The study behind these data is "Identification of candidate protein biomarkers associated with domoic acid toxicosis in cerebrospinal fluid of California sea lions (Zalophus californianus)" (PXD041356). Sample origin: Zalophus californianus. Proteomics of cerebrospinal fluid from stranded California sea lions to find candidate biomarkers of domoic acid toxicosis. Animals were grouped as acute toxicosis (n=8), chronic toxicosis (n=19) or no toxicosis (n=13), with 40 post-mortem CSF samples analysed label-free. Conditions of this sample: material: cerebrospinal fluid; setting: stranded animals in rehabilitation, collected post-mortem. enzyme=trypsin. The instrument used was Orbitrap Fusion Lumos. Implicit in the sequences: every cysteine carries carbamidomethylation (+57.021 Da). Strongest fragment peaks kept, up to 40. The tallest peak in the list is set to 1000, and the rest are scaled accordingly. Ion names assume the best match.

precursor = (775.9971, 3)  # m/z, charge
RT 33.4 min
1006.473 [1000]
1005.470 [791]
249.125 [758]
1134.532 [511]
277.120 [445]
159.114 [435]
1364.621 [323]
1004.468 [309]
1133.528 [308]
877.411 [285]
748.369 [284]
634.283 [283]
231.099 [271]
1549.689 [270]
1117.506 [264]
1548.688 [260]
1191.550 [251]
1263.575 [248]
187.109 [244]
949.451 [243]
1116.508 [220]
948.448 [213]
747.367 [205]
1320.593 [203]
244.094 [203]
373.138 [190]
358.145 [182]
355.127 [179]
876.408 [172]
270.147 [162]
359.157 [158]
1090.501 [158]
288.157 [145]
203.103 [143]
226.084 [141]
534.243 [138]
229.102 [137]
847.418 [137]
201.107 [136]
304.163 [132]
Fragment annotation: 203.103 [y3^2], 534.243 [y4], 847.418 [y7], 1090.501 [y9], 1191.550 [y10], 1320.593 [y11], 1548.688 [y13], 277.120 [b2], 249.125 [a2], 355.127 [internal EEN-H2O], 358.145 [internal EPM], 373.138 [internal EEN], 1549.689 [y13 M+1]
Call: FEENEEPMETDQNAKEEEK
Confidence: high, 90%
Theoretical neutral mass: 2324.9591 Da
Protein's organism: Zalophus californianus
Neutral mass: 2324.969 Da
Order not shown by the fragments: F1-E2, E3-E6, P7-M8, D11-Q12, N13-K15, E17-K19
Looks chimeric with: SVTEQGAELSNEER, charge 2, m/z 774.86; its peaks: 187.109 [b2], 288.157 [b3], 304.163 [y2], 634.283 [y5], 747.367 [y6], 876.408 [y7], 1004.468 [y9]